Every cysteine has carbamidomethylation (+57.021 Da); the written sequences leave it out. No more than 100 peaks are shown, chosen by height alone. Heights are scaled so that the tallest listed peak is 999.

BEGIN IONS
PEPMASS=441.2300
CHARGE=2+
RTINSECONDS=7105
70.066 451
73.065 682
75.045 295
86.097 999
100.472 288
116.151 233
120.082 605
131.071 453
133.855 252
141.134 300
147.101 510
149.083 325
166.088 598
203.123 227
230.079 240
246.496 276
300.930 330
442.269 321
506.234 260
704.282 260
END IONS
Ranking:
- DNYIPIF: high, 90%
Modifications: none; Mass error: +14.0 ppm; Intensity explained: 40%; Cleavages seen: 3 of 6; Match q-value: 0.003; From protein: V-type proton ATPase subunit d 1 (ATP6V0D1, P61421); Protein positions: 345-351; Taxon: Homo sapiens; Specificity: one end was not made by the enzyme; Residues whose order the peaks leave open: D1-N2, Y3-I4, P5-I6
Annotated peaks: 70.066 imm(P), 86.097 imm(L/I), 120.082 imm(F), 166.088 y1+, 230.079 b2+, 506.234 b4+

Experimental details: Organism(s): Homo sapiens. Experimental condition: strain: HK-2; material: cells. The protease here was trypsin. Instrument: Q Exactive; fragmentation: HCD.